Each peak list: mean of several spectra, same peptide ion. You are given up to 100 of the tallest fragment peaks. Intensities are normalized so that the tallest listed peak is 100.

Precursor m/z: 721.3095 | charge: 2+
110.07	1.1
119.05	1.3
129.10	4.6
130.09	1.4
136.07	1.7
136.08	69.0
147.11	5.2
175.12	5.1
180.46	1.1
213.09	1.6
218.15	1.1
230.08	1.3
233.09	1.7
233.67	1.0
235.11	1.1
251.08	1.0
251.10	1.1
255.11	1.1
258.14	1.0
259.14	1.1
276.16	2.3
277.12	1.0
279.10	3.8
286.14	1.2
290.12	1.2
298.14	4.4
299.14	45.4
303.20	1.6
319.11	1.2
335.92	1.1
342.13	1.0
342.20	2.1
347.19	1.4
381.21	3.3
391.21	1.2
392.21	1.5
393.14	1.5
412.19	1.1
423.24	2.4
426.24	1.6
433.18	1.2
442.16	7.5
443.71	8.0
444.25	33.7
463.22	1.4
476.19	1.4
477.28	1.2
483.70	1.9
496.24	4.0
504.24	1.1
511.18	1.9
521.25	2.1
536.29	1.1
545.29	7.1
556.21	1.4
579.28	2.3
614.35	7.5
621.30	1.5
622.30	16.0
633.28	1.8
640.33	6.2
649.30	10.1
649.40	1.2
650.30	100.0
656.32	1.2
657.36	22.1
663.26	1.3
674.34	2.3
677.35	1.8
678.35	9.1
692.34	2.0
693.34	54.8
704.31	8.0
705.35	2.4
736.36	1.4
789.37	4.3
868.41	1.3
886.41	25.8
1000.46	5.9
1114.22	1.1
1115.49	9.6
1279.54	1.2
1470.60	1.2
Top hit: YYDNPDETPAEK, 0.99
Formula: C63H88N14O25; Matched intensity: 45%; Cleavages seen: 10 of 11; Organism: Escherichia coli; Order taken from the database: none
Peak identities: 147.11 [y1], 276.16 [y2], 347.19 [y3], 444.25 [y4], 545.29 [y5], 674.34 [y6], 789.37 [y7], 886.41 [y8], 443.71 [y8(2+)], 1000.46 [y9], 1115.49 [y10], 442.16 [b3], 556.21 [b4], 129.10 [y1-18], 130.09 [y1-17], 258.14 [y2-18], 426.24 [y4-18], 656.32 [y6-18], 868.41 [y8-18], 299.14 [a2], 213.09 [PD internal], 230.08 [DN internal], 251.10 [YD-28 internal], 279.10 [YD internal], 298.14 [PAE internal], 342.13 [PDE internal], 393.14 [YDN internal], 136.08 [Imm-Y]

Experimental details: The analysed material came from Escherichia coli. Ions fragmented via HCD.